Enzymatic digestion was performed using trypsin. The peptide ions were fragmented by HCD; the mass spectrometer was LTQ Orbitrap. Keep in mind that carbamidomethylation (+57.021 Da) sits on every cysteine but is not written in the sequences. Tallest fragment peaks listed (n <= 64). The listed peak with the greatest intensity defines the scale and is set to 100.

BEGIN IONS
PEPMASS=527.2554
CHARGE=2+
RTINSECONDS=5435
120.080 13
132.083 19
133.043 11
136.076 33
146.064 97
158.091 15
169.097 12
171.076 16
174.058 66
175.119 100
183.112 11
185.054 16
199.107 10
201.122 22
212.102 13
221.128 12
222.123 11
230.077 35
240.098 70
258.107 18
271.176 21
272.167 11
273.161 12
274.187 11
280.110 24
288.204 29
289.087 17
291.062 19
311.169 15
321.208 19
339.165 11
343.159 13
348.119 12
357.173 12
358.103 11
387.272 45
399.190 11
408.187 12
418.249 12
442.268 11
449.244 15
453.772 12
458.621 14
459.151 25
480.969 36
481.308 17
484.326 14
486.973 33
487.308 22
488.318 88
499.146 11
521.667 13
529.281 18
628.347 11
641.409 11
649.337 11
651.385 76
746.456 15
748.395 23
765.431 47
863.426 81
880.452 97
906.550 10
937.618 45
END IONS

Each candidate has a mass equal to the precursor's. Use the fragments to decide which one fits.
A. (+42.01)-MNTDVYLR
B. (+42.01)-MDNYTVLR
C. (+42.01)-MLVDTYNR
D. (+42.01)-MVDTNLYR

Answer: B
The counts of b and y ions that match are 4 for A, 9 for B, 3 for C and 3 for D.

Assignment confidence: confident
Peak labels: 136.076 (imm(Y)) | 146.064 (a1) | 158.091 (y1-NH3) | 174.058 (b1) | 175.119 (y1) | 183.112 (internal-TV-H2O) | 201.122 (internal-TV) | 230.077 (internal-DN) | 271.176 (y2-NH3) | 288.204 (y2) | 289.087 (b2) | 387.272 (y3) | 488.318 (y4) | 651.385 (y5) | 748.395 (y6-NH3) | 765.431 (y6) | 863.426 (y7-NH3) | 880.452 (y7)